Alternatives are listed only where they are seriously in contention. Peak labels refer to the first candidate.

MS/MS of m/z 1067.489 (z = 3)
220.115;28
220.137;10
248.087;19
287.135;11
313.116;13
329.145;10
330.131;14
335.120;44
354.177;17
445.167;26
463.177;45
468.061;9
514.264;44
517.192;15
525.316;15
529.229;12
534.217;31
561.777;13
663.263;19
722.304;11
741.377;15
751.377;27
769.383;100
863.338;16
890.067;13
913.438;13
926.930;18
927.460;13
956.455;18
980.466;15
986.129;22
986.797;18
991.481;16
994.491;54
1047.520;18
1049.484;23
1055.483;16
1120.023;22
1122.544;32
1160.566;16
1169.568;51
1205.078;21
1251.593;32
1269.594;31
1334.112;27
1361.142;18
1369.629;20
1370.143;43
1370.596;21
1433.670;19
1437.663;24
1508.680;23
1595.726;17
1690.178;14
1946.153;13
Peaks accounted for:
y3	248.087
int AQS	287.135
int EAQ	329.145
int AEE	330.131
y4	335.120
int PQQ	354.177
y5-18	445.167
y5	463.177
b4	514.264
y6-17	517.192
y6	534.217
b10^2	561.777
y7	663.263
b7-18	751.377
b7	769.383
y9	863.338
b17^2	926.930
y28^3	986.129
b9	994.491
b20^2	1120.023
b10	1122.544
b21-18^2	1160.566
b21^2	1169.568
b22^2	1205.078
b11	1251.593
b23^2	1269.594
b24^2	1334.112
b25-17^2	1361.142
b25^2	1369.629
b26^2	1433.670
b13	1437.663
b14	1508.680
b15	1595.726
First choice: EDLRPSAPQQEGEASKEKEEVAEEAQSGGD
Estimated probability: 99%
Close rivals: nothing close
Molecular formula: C129H206N38O57; Calculated mass: 3199.4389 Da; Matched intensity: 71%; Species: Homo sapiens; Precursor neutral mass: 3199.445 Da; Order taken from the database: E1-D2, L3-R4, P5-A7, P8-Q9, G12-E13, K16-E17, K18-E20, G28-D30

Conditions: Species of origin: Homo sapiens. Conditions of this sample: material: medulla oblongata; clinical group: normal. The enzyme used for digestion was trypsin. MS/MS on Q Exactive HF, fragmentation by HCD.